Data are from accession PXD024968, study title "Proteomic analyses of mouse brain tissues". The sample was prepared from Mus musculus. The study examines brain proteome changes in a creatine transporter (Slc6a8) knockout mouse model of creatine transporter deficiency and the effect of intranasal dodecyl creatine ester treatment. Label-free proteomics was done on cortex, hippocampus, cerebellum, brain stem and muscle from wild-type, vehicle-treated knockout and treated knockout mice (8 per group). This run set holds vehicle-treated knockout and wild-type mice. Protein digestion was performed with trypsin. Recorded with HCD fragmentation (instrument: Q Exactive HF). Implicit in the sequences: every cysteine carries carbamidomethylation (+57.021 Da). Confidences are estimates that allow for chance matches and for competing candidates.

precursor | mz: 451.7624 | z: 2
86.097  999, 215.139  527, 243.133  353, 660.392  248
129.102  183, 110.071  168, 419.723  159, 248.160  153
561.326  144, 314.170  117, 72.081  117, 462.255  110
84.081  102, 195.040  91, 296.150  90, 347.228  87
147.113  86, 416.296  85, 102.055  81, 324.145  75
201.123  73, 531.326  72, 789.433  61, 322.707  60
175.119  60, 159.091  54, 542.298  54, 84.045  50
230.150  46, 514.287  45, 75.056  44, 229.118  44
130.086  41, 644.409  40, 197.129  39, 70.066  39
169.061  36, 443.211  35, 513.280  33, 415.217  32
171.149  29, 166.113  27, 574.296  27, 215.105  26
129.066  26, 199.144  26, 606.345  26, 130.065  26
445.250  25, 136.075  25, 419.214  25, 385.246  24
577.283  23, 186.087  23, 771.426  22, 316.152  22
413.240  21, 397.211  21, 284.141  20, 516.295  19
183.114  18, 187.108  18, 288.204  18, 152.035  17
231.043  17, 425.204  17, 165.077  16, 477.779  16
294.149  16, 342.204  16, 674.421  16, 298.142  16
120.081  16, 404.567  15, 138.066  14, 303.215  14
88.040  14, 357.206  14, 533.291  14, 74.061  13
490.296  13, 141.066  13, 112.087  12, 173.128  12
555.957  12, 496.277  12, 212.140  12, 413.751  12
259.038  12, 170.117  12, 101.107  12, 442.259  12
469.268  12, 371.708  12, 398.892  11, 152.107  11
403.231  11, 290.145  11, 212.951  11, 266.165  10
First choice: LEVVDVTK (near certain)
Mods: none
Precursor error: -2.0 ppm
Share of listed intensity explained: 65%
Bonds covered: 7 of 7
Observed mass: 901.510 Da
Peak identities: imm. V = 72.081 | imm. T = 74.061 | imm. E-H2O = 84.045 | imm. K-NH3 = 84.081 | imm. L/I = 86.097 | imm. D = 88.040 | imm. K = 101.107 | imm. E = 102.055 | y1-H2O+ = 129.102 | y1-NH3+ = 130.086 | y1+ = 147.113 | int VV-CO = 171.149 | int VT-CO = 173.128 | int VT-H2O = 183.114 | int VV = 199.144 | int VT = 201.123 | a2+ = 215.139 | int EV = 229.118 | y2-H2O+ = 230.150 | b2+ = 243.133 | y2+ = 248.160 | int VVD = 314.170 | int DVT = 316.152 | b3+ = 342.204 | y3+ = 347.228 | int VVDV = 413.240 | int VDVT = 415.217 | int EVVD = 443.211 | y4+ = 462.255 | y5+ = 561.326 | y6+ = 660.392 | y7-H2O+ = 771.426 | y7+ = 789.433